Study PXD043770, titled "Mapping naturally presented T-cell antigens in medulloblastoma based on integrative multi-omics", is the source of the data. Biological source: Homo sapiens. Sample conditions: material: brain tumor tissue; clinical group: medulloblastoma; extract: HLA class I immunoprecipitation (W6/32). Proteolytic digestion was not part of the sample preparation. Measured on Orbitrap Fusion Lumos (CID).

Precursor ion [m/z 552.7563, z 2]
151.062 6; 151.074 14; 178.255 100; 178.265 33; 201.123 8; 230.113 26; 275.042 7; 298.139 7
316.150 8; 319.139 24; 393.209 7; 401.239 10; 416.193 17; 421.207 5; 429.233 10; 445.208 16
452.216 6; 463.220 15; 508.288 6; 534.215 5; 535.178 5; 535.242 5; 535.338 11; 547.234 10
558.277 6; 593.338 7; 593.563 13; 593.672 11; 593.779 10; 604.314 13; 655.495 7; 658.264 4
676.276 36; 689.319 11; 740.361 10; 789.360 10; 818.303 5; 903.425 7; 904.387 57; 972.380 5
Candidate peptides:
1. VTDLEMPHY (99%)
Intensity explained: 38% | From protein: Receptor-type tyrosine-protein phosphatase zeta (PTPRZ1, P23471) | Residues: 705-713 | Species: Homo sapiens
Marked peaks:
319.139  y2
416.193  y3
547.234  y4
676.276  y5
789.360  y6
904.387  y7
201.123  b2
316.150  b3
429.233  b4
558.277  b5
689.319  b6
658.264  y5-H2O
298.139  b3-H2O
401.239  a4